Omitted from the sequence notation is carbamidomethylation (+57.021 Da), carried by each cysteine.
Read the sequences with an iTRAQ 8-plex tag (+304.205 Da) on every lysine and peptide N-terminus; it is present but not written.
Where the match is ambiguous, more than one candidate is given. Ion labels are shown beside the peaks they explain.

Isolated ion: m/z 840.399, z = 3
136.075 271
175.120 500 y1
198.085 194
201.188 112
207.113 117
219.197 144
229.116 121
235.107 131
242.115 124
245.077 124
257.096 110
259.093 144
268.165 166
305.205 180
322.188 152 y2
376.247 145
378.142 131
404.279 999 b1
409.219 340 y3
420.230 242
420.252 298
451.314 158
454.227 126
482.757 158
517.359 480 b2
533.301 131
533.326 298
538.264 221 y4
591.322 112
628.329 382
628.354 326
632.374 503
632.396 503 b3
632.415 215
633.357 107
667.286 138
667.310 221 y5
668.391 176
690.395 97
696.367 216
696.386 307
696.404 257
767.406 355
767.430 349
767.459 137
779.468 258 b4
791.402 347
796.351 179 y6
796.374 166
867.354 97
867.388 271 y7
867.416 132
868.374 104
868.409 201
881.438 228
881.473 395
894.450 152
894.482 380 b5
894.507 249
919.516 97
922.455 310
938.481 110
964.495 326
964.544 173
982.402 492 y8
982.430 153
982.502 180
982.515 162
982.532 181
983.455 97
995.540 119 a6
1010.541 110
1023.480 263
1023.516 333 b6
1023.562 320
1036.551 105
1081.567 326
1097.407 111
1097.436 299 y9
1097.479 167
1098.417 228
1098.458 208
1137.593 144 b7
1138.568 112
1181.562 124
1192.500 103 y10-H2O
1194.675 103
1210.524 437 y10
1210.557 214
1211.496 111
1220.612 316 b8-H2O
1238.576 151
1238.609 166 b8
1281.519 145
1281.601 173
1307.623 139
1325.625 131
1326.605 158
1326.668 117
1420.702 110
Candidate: VIDFDENTALDDAEEESFR
Match probability: 99%
Alternatives: none close
Modified residues: only the fixed ones
Molecular formula: C101[13C]7H163N26[15N]O42
Calculated mass: 2518.1654 Da
Intensity explained: 32%
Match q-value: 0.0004
From protein: EF-hand domain-containing protein (RCN2, A0ABI7YAS5)
Position in protein: 130-148
Species: Felis catus
Observed mass: 2518.175 Da
Residues the ladder does not order: none

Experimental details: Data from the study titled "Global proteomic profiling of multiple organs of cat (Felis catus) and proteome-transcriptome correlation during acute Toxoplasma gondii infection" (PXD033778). Origin (species): Felis catus. Recorded for this sample: time: 7 days post-infection. Proteins were digested with trypsin. What were the spectra measured on? TripleTOF 5600.